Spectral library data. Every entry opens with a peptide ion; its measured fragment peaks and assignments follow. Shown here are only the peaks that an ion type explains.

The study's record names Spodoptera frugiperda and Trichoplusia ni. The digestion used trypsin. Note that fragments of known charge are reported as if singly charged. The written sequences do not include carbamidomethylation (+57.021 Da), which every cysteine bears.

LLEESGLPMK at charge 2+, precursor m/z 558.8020
129.102 / 5 <y1-H2O>
130.086 / 2 <y1-NH3>
147.113 / 8 <y1>
199.181 / 57 <a2>
201.106 / 2 <int. PM-CO>
215.139 / 5 <int. LE-CO>
227.175 / 25 <b2>
229.100 / 4 <int. PM>
241.082 / 1 <int. EE-H2O>
243.134 / 6 <int. LE>
259.093 / 2 <int. EE>
278.155 / 2 <y2>
356.219 / 3 <b3>
357.195 / 2 <y3-H2O>
375.206 / 63 <y3>
387.189 / 1 <int. ESGL>
545.312 / 8 <y5>
632.344 / 19 <y6>
743.374 / 3 <y7-H2O>
761.388 / 30 <y7>
872.417 / 14 <y8-H2O>
890.429 / 100 <y8>
1003.513 / 25 <y9>
Assignment confidence: 99%